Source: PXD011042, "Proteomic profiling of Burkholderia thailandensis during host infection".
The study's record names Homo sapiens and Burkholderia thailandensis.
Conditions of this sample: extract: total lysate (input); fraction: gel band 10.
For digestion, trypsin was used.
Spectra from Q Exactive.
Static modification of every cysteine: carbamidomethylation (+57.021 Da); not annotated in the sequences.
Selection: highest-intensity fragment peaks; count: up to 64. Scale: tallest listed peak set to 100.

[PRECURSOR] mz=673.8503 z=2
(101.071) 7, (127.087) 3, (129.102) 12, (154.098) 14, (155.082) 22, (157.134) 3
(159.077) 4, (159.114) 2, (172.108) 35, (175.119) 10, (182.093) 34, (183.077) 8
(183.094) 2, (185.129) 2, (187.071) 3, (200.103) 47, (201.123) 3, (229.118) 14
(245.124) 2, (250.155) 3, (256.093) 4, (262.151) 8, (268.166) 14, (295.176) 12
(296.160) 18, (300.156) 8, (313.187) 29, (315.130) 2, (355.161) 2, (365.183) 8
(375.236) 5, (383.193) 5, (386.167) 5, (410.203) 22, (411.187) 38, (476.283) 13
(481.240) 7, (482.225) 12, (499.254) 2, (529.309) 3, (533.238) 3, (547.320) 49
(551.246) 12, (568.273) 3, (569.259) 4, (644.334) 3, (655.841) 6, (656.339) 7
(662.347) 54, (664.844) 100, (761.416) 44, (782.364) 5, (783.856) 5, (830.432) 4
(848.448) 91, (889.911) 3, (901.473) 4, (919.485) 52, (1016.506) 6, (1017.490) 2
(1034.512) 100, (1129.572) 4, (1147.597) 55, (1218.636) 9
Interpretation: QAIDASVDATLSR
Estimated probability: 99%
Other contenders: none in contention
Calculated monoisotopic mass: 1345.6838 Da
Mass error: +1.7 ppm
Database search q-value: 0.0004
Protein: Ysc84 actin-binding domain-containing protein (C7S16_1003, A0AAW9D559)
Residues: 42-54
Precursor neutral mass: 1345.686 Da
Order taken from the database: none
Interpreted peaks: 101.071 a(1), 157.134 internal AI-CO, 159.077 internal AS, 172.108 a(2), 175.119 y(1), 182.093 b(2)-H2O, 183.077 b(2)-NH3, 183.094 b(2)-H2O isotope, 185.129 internal AI, 187.071 internal DA, 200.103 b(2), 201.123 internal LS, 229.118 internal ID, 245.124 y(2)-NH3, 262.151 y(2), 295.176 b(3)-H2O, 296.160 b(3)-NH3, 300.156 internal AID, 313.187 b(3), 375.236 y(3), 410.203 b(4)-H2O, 411.187 b(4)-NH3, 476.283 y(4), 481.240 b(5)-H2O, 482.225 b(5)-NH3, 499.254 b(5), 529.309 y(5)-H2O, 547.320 y(5), 568.273 b(6)-H2O, 569.259 b(6)-NH3, 644.334 y(6)-H2O, 662.347 y(6), 664.844 precursor-H2O++, 761.416 y(7), 782.364 b(8)-H2O, 830.432 y(8)-H2O, 848.448 y(8), 901.473 y(9)-H2O, 919.485 y(9), 1016.506 y(10)-H2O, 1017.490 y(10)-NH3, 1034.512 y(10), 1147.597 y(11), 1218.636 y(12)